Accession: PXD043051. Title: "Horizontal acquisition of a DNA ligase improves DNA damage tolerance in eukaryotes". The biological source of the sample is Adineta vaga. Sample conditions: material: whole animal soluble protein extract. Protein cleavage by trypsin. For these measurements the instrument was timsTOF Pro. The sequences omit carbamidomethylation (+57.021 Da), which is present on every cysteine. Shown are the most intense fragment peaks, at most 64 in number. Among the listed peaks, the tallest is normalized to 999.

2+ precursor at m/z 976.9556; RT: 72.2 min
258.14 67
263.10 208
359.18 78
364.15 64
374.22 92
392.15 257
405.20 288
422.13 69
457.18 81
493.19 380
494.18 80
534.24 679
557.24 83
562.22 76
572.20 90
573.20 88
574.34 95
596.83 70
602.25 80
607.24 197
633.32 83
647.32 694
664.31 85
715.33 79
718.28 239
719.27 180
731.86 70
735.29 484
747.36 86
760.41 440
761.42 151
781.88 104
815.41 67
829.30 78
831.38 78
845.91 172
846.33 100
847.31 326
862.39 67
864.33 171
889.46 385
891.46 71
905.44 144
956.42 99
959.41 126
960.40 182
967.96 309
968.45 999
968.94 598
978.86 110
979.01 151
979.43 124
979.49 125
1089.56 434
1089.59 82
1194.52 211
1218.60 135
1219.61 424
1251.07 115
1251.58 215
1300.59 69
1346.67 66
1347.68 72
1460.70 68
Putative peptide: FDETNQELSELLEEEK
Confidence: high
Modified residues: none
Calculated monoisotopic mass: 1951.8898 Da
Precursor mass error: +3.5 ppm
Intensity explained: 62%
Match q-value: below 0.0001
Neutral mass: 1951.897 Da
Residues whose order the peaks leave open: F1-D2, L8-S9, E14-K16
Assigned peaks: 258.14 -> y2-H2O, 263.10 -> b2, 364.15 -> a3, 392.15 -> b3, 405.20 -> y3, 493.19 -> b4, 534.24 -> y4, 607.24 -> b5, 647.32 -> y5, 718.28 -> b6-NH3, 735.29 -> b6, 760.41 -> y6, 845.91 -> y14²⁺, 846.33 -> b7-H2O, 847.31 -> b7-NH3, 864.33 -> b7, 889.46 -> y7, 959.41 -> b8-H2O, 960.40 -> b8-NH3, 967.96 -> precursor-H2O²⁺, 968.45 -> precursor-NH3²⁺, 1089.56 -> y9, 1218.60 -> y10, 1346.67 -> y11, 1347.68 -> y11 M+1, 1460.70 -> y12